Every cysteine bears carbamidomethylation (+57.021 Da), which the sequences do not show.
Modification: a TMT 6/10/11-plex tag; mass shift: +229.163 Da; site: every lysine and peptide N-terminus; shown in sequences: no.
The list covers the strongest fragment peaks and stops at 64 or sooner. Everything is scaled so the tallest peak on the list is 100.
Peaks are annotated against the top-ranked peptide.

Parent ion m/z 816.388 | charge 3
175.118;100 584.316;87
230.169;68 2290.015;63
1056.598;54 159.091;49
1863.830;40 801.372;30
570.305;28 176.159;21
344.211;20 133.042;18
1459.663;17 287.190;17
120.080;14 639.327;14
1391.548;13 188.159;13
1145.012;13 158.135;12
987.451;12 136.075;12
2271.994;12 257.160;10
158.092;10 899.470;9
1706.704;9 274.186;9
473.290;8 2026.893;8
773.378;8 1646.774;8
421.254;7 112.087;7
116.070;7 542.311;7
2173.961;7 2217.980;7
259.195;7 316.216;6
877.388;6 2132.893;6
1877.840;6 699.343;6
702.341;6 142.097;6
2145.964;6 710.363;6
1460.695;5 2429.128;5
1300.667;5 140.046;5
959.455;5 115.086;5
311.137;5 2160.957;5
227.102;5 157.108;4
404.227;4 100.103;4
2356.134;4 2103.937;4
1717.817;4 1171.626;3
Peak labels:
* 112.087 = Imm-R-17
* 120.080 = Imm-F
* 133.042 = Imm-C(cam)
* 136.075 = Imm-Y
* 157.108 = y1-18
* 158.092 = y1-17
* 159.091 = Imm-W
* 175.118 = y1
* 227.102 = internal-PE
* 230.169 = cleaved tag
* 257.160 = y2-17
* 259.195 = a1
* 274.186 = y2
* 287.190 = b1
* 311.137 = internal-YF
* 316.216 = a2
* 344.211 = b2
* 404.227 = y3-17
* 421.254 = y3
* 473.290 = internal-DK
* 542.311 = a4
* 570.305 = b4
* 584.316 = y4
* 699.343 = y5
* 773.378 = a6
* 801.372 = b6
* 959.455 = a7
* 987.451 = b7
* 1056.598 = y6
* 1171.626 = y7
* 1300.667 = y8
* 1391.548 = b10
* 1460.695 = y9
* 1646.774 = y10
* 1717.817 = y11
* 1863.830 = b12
* 1877.840 = y12
* 2026.893 = b13
* 2103.937 = y14
* 2145.964 = a14
* 2160.957 = y15
* 2173.961 = b14
Peptide call: GGPECAWCEDKDYFVR
Conf.: very high
Lower-ranked matches: n/a
Modified residues: only the fixed ones
Monoisotopic mass: 2446.1451 Da
Explained intensity: 75%
From protein: Integrin beta (NEMVEDRAFT_v1g123281, A7SM23)
Observed mass: 2446.142 Da
Order not fixed by the main ion series: P3-E4

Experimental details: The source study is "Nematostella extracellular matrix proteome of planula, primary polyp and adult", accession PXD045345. Species of origin: Nematostella vectensis. Experimental condition: material: decellularized mesoglea (extracellular matrix). The proteins had been digested by trypsin. The peptides were measured on Q Exactive.